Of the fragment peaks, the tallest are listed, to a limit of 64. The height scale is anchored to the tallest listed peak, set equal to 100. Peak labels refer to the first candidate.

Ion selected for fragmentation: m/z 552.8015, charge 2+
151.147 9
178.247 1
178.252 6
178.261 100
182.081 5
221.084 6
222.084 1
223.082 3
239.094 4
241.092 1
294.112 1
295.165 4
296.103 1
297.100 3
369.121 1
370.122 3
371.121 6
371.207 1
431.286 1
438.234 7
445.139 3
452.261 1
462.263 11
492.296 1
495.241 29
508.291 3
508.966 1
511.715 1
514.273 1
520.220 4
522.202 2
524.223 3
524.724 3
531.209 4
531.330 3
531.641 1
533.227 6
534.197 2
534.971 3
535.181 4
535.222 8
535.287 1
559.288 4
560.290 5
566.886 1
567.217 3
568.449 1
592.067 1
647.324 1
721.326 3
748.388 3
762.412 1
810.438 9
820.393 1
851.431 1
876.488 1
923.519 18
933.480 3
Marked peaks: 182.081 -> y1 +Y; 295.165 -> y2 +L; 748.388 -> y6; 876.488 -> y7 +K; 810.438 -> b7; 923.519 -> b8 +L; 462.263 -> b8²⁺
Proposed peptide: DLKPENLLY (confidence 0.80) / DLKPENILY (confidence 0.10)
I/L variants: identical fragment masses.
Measured neutral mass: 1103.588 Da

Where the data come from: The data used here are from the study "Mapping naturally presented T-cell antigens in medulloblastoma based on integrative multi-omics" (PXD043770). The origin of the sample is Homo sapiens. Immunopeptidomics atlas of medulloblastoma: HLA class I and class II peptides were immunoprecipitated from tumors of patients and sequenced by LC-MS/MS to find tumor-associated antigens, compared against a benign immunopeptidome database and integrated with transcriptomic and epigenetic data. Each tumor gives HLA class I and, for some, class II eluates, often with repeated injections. Sample conditions: material: brain tumor tissue; clinical group: medulloblastoma; extract: HLA class I immunoprecipitation (W6/32). No protease was used to prepare these peptides. Instrument = Orbitrap Fusion Lumos; fragmentation = CID.